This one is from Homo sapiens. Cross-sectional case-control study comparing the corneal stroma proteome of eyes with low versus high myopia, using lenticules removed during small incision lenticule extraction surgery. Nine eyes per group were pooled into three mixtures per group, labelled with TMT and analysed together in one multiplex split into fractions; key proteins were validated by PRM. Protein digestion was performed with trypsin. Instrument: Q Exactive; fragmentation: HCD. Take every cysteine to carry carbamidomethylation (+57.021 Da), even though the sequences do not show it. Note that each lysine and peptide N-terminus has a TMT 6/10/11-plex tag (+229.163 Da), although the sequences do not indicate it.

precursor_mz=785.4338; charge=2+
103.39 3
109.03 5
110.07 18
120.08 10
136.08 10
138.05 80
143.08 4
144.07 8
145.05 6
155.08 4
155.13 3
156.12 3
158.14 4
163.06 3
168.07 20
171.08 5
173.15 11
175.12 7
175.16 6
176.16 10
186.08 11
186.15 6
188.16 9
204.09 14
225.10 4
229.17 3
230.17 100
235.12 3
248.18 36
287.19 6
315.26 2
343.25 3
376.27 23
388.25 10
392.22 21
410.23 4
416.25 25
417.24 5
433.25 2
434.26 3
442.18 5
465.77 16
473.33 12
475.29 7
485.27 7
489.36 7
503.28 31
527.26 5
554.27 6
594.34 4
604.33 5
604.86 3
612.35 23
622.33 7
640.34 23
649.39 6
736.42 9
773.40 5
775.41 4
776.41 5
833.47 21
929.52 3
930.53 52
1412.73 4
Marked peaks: Imm-H = 110.07; tag ion = 230.17; y1 = 376.27; a1 = 388.25; b1 = 416.25; y5++ = 417.24; internal-PPSC = 442.18; y6++ = 465.77; a2 = 475.29; b2-H2O = 485.27; y2 = 489.36; b2 = 503.28; a3 = 612.35; b3-H2O = 622.33; b3 = 640.34; y3 = 649.39; y4 = 736.42; y5 = 833.47; y6 = 930.53
Likeliest peptide: WSHPPSCIK, secure
Calculated mass: 1568.8539 Da
Precursor mass error: -0.6 ppm
Bonds covered: 8 of 8
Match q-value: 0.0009
From protein: Complement factor H (CFH, P08603)
Protein positions: 978-986
Species: Homo sapiens
Observed mass: 1568.853 Da
Residues whose order the peaks leave open: none